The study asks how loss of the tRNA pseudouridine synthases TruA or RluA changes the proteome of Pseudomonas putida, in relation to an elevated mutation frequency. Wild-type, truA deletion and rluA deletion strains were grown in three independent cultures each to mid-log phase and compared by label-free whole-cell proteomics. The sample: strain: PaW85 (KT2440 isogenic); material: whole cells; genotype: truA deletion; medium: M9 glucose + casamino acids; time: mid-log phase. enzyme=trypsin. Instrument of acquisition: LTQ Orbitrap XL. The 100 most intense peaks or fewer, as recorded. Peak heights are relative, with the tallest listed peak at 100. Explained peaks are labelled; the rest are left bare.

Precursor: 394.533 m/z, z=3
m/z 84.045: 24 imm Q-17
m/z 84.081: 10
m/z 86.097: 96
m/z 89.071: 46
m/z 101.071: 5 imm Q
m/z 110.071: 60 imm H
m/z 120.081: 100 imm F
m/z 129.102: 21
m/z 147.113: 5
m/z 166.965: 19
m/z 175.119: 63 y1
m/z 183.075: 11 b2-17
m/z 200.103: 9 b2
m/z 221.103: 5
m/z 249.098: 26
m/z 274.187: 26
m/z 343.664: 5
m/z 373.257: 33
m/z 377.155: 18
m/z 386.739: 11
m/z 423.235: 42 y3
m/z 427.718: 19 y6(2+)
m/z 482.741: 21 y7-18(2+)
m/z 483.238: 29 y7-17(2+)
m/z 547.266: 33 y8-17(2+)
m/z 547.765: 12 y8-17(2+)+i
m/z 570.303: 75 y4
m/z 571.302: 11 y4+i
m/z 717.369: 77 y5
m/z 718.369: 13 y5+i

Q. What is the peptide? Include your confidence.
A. {"AQQHFFTFR": 0.99}

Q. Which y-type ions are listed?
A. y1, y3, y4, y5 and y6.

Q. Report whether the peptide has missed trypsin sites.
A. No site was missed.

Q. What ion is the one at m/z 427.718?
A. m/z 427.718 is identified as y6(2+), representing the last 6 residues (HFFTFR), charge 2+.

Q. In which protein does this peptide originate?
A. Probable efflux pump membrane transporter TtgB (ttgB, Q88N31), residues 650 to 658.